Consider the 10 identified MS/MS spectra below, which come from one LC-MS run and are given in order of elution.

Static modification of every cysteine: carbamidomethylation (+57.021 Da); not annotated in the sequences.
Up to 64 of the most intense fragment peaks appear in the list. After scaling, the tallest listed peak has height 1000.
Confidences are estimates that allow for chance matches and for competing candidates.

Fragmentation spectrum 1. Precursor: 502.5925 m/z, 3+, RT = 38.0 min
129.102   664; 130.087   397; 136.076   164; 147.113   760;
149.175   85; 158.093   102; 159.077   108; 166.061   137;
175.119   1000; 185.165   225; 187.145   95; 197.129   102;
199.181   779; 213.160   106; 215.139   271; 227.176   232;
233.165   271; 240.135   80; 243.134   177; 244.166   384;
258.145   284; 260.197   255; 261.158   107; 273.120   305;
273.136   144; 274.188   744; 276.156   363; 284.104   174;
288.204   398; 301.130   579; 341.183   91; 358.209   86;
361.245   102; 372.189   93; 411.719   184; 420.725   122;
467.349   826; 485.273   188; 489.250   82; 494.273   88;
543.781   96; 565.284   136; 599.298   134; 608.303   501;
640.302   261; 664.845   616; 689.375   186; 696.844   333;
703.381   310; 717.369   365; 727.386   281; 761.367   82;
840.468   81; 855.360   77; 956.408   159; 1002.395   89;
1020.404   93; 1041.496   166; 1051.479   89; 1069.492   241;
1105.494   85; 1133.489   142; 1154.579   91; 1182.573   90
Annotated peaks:
mz,ion
147.113,y1
260.197,y2
361.245,y3
640.302,y10++
696.844,y11++
227.176,b2
129.102,y1-H2O
130.087,y1-NH3
608.303,y10-CH4SO++
664.845,y11-CH4SO++
1182.573,b10-CH4SO
199.181,a2
Likeliest peptide: ILEM(ox)DRENQTIK
Certainty: 90%
Also possible: none close

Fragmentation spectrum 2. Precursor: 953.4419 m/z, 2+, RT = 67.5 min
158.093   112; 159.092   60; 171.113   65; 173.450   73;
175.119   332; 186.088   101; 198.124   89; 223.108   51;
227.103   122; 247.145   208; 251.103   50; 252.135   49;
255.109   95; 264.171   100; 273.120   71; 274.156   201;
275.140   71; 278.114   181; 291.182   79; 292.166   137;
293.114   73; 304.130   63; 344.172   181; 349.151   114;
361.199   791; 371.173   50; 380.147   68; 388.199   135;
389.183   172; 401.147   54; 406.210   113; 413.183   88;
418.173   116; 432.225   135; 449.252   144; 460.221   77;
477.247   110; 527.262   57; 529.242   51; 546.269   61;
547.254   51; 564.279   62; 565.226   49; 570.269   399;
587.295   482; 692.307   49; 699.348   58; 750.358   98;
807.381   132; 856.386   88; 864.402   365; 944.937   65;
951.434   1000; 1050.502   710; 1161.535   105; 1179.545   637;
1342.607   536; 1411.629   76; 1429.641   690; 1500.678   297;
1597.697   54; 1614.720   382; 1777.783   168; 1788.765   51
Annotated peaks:
mz,ion
175.119,y1
361.199,y2
587.295,y4
750.358,y5
807.381,y6
864.402,y7
951.434,y8
1050.502,y9
1179.545,y10
1342.607,y11
1429.641,y12
1500.678,y13
1614.720,y14
1777.783,y15
292.166,b2
406.210,b3
477.247,b4
564.279,b5
856.386,b7
158.093,y1-NH3
344.172,y2-NH3
570.269,y4-NH3
1161.535,y10-H2O
1411.629,y12-H2O
1597.697,y14-NH3
274.156,b2-H2O
275.140,b2-NH3
388.199,b3-H2O
389.183,b3-NH3
460.221,b4-NH3
546.269,b5-H2O
547.254,b5-NH3
264.171,a2
449.252,a4
944.937,p-NH3++
186.088,int(NA)
223.108,int(SY-CO)
227.103,int(PE)
251.103,int(SY)
255.109,int(NAS-H2O)
273.120,int(NAS)
278.114,int(YN)
293.114,int(YE)
349.151,int(YNA)
380.147,int(SYE)
413.183,int(PEW)
159.092,W immonium
Likeliest peptide: KYNASYEVSGGYPEWR
Certainty: 99%
Also possible: none close

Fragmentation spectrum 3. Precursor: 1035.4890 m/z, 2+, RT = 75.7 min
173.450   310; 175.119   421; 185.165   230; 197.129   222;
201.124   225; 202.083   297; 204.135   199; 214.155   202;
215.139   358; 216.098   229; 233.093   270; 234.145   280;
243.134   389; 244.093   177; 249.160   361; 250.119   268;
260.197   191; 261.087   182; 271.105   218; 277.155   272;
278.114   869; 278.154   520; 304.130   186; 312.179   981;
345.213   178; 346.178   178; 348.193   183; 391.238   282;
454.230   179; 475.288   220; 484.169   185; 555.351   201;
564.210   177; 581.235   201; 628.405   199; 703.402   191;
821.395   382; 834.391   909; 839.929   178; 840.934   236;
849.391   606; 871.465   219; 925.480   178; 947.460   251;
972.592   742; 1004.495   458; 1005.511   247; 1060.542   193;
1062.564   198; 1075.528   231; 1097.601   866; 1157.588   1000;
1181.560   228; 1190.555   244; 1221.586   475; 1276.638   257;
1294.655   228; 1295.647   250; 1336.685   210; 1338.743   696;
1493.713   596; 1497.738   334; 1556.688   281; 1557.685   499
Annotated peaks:
mz,ion
278.154,y2
391.238,y3
1221.586,y10
278.114,b2
849.391,b7
1060.542,y9-CH4SO
1157.588,y10-CH4SO
1294.655,y11-CH4SO
261.087,b2-NH3
581.235,b5-H2O
250.119,a2
821.395,a7
Likeliest peptide: YNYGTIHPINETM(ox)ELMK
Certainty: 90%
Also possible: none close

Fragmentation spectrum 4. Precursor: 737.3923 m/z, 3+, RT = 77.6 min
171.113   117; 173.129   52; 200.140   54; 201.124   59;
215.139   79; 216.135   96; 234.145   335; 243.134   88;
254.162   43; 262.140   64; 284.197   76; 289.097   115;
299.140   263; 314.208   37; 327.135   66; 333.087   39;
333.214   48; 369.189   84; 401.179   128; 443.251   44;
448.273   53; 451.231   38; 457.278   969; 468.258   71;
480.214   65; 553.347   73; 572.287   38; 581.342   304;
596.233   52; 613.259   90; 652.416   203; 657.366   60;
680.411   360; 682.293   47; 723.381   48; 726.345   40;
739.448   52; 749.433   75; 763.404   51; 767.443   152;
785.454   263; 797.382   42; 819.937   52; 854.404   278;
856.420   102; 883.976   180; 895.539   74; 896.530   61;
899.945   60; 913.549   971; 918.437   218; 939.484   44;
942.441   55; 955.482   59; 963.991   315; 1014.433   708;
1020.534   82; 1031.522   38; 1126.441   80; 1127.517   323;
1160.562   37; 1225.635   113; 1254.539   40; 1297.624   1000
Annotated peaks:
mz,ion
234.145,y2
333.214,y3
913.549,y8
457.278,y8++
657.366,y11++
763.404,y13++
883.976,y16++
963.991,y17++
1020.534,y18++
171.113,b2
284.197,b3
572.287,b6
1297.624,b12
939.484,b17++
216.135,y2-H2O
215.139,y4-NH3++
895.539,y8-H2O
896.530,y8-NH3
448.273,y8-H2O++
955.482,y17-NH3++
254.162,int(PR)
289.097,int(CGA)
369.189,int(PDR)
401.179,int(DRE)
468.258,int(PRDV)
581.342,int(PRDVL)
613.259,int(PDRED)
680.411,int(PRDVLV)
Likeliest peptide: GLICGAIPDREDPRDVLVSK
Certainty: 90%
Also possible: none close

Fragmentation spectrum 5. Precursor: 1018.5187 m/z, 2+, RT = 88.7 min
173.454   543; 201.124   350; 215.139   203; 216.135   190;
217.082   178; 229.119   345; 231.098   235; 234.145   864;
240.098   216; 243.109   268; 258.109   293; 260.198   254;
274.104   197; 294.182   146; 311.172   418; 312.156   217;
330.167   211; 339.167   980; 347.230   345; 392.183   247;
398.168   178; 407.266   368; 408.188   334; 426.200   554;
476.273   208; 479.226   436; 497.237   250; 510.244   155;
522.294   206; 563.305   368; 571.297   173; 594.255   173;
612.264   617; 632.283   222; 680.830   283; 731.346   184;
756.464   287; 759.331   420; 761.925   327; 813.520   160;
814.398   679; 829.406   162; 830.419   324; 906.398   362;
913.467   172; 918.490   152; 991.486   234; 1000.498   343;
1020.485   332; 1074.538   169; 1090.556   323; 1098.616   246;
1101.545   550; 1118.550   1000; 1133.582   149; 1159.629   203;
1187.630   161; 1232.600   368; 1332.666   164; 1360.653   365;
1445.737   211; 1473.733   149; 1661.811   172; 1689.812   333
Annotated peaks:
mz,ion
234.145,y2
347.230,y3
476.273,y4
563.305,y5
918.490,y8
231.098,b2
759.331,b6
906.398,b7
510.244,b8++
1118.550,b9
1232.600,b10
1360.653,b11
680.830,b11++
1473.733,b12
1689.812,b14
216.135,y2-H2O
1090.556,a9
1332.666,a11
1445.737,a12
1661.811,a14
312.156,int(LSE-H2O)
330.167,int(LSE)
Likeliest peptide: TEERNEFLVNQLSEISK
Certainty: 99%
Also possible: none close

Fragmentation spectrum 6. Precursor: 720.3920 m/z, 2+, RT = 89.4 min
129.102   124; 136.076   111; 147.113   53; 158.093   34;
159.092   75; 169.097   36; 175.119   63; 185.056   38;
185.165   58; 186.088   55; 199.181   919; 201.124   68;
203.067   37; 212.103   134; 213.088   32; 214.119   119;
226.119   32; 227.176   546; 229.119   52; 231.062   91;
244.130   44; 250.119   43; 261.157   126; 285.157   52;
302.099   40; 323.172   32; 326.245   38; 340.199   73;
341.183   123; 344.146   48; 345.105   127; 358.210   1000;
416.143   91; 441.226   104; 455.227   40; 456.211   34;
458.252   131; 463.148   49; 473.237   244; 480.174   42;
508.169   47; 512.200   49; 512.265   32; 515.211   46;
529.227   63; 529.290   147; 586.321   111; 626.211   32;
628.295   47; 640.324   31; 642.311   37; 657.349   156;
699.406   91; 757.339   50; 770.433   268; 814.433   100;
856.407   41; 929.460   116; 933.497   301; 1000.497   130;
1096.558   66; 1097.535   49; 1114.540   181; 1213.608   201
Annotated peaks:
mz,ion
147.113,y1
261.157,y2
358.210,y3
473.237,y4
586.321,y5
699.406,y6
814.433,y7
929.460,y8
1000.497,y9
1114.540,y10
1213.608,y11
227.176,b2
326.245,b3
129.102,y1-H2O
244.130,y2-NH3
340.199,y3-H2O
341.183,y3-NH3
455.227,y4-H2O
456.211,y4-NH3
199.181,a2
158.093,int(NA-CO)
186.088,int(NA)
201.124,int(DL-CO)
212.103,int(PN)
213.088,int(DP)
214.119,int(VN)
229.119,int(DL)
285.157,int(VNA)
302.099,int(ADD)
344.146,int(DDL)
416.143,int(NADD)
Likeliest peptide: IIVNADDLLDPNK
Certainty: 99%
Also possible: none close
Looks chimeric with: DDNYYLQAPWR, 2+, precursor 720.83. Ions: y1 175.119, b2 231.062, b3 345.105, y3 458.252, b4 508.169, y4 529.290, y5 657.349, y6 770.433, y7 933.497, y8 1096.558

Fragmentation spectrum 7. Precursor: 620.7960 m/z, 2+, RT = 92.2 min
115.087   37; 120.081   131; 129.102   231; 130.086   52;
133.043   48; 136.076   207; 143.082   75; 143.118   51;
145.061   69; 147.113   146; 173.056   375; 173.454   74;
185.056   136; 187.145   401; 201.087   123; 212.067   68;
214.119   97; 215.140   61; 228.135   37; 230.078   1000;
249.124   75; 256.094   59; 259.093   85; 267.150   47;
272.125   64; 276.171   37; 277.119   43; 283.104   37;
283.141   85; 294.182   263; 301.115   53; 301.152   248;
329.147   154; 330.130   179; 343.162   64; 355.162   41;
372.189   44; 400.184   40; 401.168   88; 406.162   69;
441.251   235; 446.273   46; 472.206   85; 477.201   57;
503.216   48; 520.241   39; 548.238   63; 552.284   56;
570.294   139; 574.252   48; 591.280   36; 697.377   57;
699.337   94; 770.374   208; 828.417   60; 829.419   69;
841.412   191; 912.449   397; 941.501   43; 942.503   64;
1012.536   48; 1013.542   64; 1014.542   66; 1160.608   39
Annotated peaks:
mz,ion
147.113,y1
294.182,y2
441.251,y3
570.294,y4
699.337,y5
770.374,y6
841.412,y7
912.449,y8
173.056,b2
230.078,b3
329.147,b4
400.184,b5
129.102,y1-H2O
130.086,y1-NH3
276.171,y2-H2O
552.284,y4-H2O
212.067,b3-H2O
145.061,a2
301.152,a4
372.189,a5
115.087,int(AA-CO)
143.082,int(AA)
201.087,int(AE)
214.119,int(GGV)
228.135,int(GVA)
249.124,int(EF-CO)
259.093,int(EE)
272.125,int(AAE)
277.119,int(EF)
330.130,int(AEE)
343.162,int(AAAE)
401.168,int(AAEE)
406.162,int(EEF)
477.201,int(AEEF)
120.081,F immonium
Likeliest peptide: DGGVAAAEEFFK
Certainty: 99%
Also possible: none close

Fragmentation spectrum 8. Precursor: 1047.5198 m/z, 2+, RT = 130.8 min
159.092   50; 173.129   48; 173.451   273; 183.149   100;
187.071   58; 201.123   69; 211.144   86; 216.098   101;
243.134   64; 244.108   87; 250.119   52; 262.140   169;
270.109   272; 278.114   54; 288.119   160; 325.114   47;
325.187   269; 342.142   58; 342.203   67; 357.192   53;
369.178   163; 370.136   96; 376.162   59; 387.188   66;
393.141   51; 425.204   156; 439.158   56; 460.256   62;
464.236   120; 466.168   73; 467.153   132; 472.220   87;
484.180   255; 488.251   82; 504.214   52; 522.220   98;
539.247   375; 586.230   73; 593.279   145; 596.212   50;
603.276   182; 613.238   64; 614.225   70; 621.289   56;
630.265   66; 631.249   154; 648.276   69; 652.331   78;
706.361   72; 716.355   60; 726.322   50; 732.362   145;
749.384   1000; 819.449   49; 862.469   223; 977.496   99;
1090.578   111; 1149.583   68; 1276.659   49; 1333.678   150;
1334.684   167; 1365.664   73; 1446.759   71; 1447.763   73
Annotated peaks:
mz,ion
262.140,y2
425.204,y3
539.247,y4
652.331,y5
749.384,y6
862.469,y7
977.496,y8
1090.578,y9
1276.659,y10
1333.678,y11
1446.759,y12
216.098,b3
648.276,b7
522.220,y4-NH3
732.362,y6-NH3
370.136,b5-NH3
484.180,b6-NH3
630.265,b7-H2O
631.249,b7-NH3
183.149,int(LP-CO)
211.144,int(LP)
244.108,int(GW)
250.119,int(NY-CO)
278.114,int(NY)
325.187,int(PIN)
342.203,int(LDL)
357.192,int(LGW)
376.162,int(NNF)
393.141,int(NYD)
472.220,int(GWLD)
488.251,int(PINY)
603.276,int(PINYD)
159.092,W immonium
1334.684,y11 M+1
1447.763,y12 M+1
Likeliest peptide: SGAGNNFLGWLDLPINYDK
Certainty: 99%
Also possible: none close

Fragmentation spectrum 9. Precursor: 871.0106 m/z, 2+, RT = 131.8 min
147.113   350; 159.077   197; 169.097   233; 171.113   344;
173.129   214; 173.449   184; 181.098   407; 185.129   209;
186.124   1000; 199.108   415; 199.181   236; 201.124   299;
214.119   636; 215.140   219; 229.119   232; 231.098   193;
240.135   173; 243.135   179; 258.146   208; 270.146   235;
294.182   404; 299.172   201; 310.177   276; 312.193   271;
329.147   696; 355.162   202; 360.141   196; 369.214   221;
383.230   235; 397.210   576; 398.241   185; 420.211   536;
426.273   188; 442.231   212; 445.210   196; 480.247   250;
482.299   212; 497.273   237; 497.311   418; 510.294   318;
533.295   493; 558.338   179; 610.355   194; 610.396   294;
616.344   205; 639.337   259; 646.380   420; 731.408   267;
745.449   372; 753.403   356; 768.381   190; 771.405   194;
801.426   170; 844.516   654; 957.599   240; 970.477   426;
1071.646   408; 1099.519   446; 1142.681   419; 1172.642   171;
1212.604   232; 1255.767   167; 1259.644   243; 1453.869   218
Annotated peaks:
mz,ion
147.113,y1
420.211,y4
533.295,y5
646.380,y6
745.449,y7
844.516,y8
957.599,y9
1071.646,y10
1142.681,y11
1255.767,y12
1453.869,y14
258.146,y2-H2O
270.146,b3-H2O
294.182,int(IPT-H2O)
299.172,int(LAN)
312.193,int(IPT)
383.230,int(PTLA)
398.241,int(ANIV)
426.273,int(NIVV)
497.273,int(PTLAN)
610.355,int(PTLANI)
Likeliest peptide: SSIPTLANIVVIIGSEK
Certainty: 99%
Also possible: none close

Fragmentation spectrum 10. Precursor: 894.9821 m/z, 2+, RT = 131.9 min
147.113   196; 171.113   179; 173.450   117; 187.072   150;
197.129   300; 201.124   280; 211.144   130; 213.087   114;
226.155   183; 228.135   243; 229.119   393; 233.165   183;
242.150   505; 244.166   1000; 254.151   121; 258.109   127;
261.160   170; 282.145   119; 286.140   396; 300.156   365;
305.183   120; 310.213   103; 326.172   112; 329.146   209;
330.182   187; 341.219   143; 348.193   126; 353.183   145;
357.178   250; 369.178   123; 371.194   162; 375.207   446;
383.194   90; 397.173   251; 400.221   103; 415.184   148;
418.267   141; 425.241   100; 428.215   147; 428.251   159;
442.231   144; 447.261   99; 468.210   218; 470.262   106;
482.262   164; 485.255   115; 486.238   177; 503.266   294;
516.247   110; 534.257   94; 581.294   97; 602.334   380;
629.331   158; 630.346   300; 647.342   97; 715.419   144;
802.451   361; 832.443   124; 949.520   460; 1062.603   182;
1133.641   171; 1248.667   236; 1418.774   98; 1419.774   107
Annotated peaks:
mz,ion
147.113,y1
244.166,y2
375.207,y3
503.266,y4
602.334,y5
715.419,y6
802.451,y7
949.520,y8
1062.603,y9
1133.641,y10
1248.667,y11
1418.774,y13
242.150,b3
371.194,b4
428.215,b5
226.155,y2-H2O
485.255,y4-H2O
486.238,y4-NH3
353.183,b4-H2O
400.221,a5
282.145,int(AVE-H2O)
286.140,int(VEG)
300.156,int(AVE)
330.182,int(LFS-H2O)
341.219,int(IVQ)
348.193,int(LFS)
357.178,int(AVEG)
415.184,int(EGLD)
428.251,int(SIVQ)
447.261,int(FSIV)
1419.774,y13 M+1
Likeliest peptide: AAVEGLDALFSIVQMPK
Certainty: 99%
Also possible: none close

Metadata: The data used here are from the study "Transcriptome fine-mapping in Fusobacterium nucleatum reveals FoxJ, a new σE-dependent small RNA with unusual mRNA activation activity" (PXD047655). organism=Fusobacterium nucleatum subsp. nucleatum ATCC 23726. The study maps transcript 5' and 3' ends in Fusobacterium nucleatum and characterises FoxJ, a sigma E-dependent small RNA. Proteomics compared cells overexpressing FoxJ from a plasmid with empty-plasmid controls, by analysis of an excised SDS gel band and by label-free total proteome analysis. Sample conditions: strain: ATCC 23726; material: cells; genome: NZ_CP028109.1. Cleaved with trypsin. The measurements used Orbitrap Fusion as the mass spectrometer and HCD for fragmentation.